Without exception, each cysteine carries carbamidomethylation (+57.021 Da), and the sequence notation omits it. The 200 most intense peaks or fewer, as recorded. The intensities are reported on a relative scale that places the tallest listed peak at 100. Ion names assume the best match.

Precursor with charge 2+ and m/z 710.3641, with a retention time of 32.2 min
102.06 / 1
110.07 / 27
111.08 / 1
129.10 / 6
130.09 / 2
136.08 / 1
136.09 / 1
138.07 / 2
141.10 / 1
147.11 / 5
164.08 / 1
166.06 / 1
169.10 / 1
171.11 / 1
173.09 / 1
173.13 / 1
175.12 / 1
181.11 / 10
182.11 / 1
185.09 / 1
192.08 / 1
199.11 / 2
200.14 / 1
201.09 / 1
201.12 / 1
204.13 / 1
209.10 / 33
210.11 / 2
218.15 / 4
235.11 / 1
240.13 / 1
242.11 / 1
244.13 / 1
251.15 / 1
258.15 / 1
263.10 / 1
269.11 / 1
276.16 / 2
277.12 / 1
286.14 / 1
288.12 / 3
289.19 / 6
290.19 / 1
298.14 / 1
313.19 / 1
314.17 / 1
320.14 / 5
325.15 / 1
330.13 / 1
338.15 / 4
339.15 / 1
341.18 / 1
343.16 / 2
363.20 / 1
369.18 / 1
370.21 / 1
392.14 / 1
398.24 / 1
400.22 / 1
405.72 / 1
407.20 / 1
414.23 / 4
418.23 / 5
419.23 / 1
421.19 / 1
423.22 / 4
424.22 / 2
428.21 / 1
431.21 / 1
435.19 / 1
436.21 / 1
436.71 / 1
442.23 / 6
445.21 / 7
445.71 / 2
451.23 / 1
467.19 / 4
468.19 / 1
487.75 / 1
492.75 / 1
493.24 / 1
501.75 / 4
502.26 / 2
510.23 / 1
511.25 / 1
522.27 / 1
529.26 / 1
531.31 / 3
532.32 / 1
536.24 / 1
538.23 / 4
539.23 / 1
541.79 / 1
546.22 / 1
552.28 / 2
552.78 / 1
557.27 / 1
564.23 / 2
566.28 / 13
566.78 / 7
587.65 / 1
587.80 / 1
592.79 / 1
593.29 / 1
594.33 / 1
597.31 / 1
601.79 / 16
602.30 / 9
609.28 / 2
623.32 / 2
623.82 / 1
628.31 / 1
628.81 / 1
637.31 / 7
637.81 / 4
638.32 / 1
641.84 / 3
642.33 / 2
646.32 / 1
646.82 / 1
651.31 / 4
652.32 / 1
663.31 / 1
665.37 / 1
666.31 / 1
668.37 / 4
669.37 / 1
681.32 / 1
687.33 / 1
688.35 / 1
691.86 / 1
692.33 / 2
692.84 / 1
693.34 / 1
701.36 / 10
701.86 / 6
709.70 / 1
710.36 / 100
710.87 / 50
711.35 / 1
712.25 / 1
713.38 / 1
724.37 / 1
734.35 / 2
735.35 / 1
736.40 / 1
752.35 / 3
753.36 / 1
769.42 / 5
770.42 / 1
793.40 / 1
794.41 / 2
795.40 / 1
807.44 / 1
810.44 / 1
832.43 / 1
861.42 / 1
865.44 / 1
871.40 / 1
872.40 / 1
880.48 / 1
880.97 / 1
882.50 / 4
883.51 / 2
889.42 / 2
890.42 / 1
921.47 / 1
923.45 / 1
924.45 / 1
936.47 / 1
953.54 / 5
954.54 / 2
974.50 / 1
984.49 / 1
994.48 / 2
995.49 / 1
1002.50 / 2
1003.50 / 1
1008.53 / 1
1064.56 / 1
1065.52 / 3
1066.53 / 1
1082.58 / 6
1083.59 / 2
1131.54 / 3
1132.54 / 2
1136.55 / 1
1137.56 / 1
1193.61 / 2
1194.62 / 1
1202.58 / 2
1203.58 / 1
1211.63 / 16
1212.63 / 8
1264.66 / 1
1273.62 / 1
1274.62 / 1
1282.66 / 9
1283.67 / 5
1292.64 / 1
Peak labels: 147.11: y1, 218.15: y2, 289.19: y3, 418.23: y4, 531.31: y5, 668.37: y6, 769.42: y7, 882.50: y8, 953.54: y9, 1082.58: y10, 541.79: y10++, 1211.63: y11, 1282.66: y12, 641.84: y12++, 209.10: b2, 338.15: b3, 467.19: b4, 538.23: b5, 651.31: b6, 752.35: b7, 889.42: b8, 445.21: b8++, 1002.50: b9, 501.75: b9++, 1131.54: b10, 566.28: b10++, 1202.58: b11, 601.79: b11++, 1273.62: b12, 637.31: b12++, 129.10: y1-H2O, 130.09: y1-NH3, 200.14: y2-H2O, 201.12: y2-NH3, 400.22: y4-H2O, 1064.56: y10-H2O, 1193.61: y11-H2O, 597.31: y11-H2O++, 1264.66: y12-H2O, 320.14: b3-H2O, 734.35: b7-H2O, 871.40: b8-H2O, 436.21: b8-H2O++, 984.49: b9-H2O, 492.75: b9-H2O++, 557.27: b10-H2O++, 592.79: b11-H2O++, 628.31: b12-H2O++, 181.11: a2, 510.23: a5, 623.32: a6, 724.37: a7, 861.42: a8, 974.50: a9, 701.36: precursor-H2O++, 173.09: internal AE-CO, 201.09: internal AE, 251.15: internal HL, 314.17: internal EAL, 330.13: internal AEE, 451.23: internal HLEA, 102.06: imm(E), 110.07: imm(H), 111.08: imm(H) M+1, 182.11: a2 M+1, 210.11: b2 M+1, 290.19: y3 M+1, 339.15: b3 M+1, 419.23: y4 M+1, 436.71: b8-H2O++ M+1, 445.71: b8++ M+1, 468.19: b4 M+1, 502.26: b9++ M+1, 532.32: y5 M+1, 566.78: b10++ M+1, 593.29: b11-H2O++ M+1, 602.30: b11++ M+1, 628.81: b12-H2O++ M+1, 637.81: b12++ M+1, 642.33: y12++ M+1, 652.32: b6 M+1, 669.37: y6 M+1, 701.86: precursor-H2O++ M+1, 735.35: b7-H2O M+1, 753.36: b7 M+1, 770.42: y7 M+1, 872.40: b8-H2O M+1, 883.51: y8 M+1, 890.42: b8 M+1, 954.54: y9 M+1, 1003.50: b9 M+1, 1083.59: y10 M+1, 1132.54: b10 M+1, 1194.62: y11-H2O M+1, 1203.58: b11 M+1, 1212.63: y11 M+1, 1274.62: b12 M+1, 1283.67: y12 M+1
Best candidate: HAEEALTHLEAAK, 0.99
Modified residues: none; Monoisotopic mass: 1418.7154 Da; Precursor mass error: -1.2 ppm; Share of listed intensity explained: 57%; Observed mass: 1418.714 Da

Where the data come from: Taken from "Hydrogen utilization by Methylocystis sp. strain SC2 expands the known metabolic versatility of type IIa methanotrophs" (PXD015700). The sample comes from Methylocystis hydrogenophila. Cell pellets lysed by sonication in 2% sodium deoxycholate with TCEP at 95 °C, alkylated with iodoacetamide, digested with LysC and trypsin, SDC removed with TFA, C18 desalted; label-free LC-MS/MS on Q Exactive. Sample conditions: strain: SC2; material: cells. Digest: trypsin. Analysis was carried out on Q Exactive.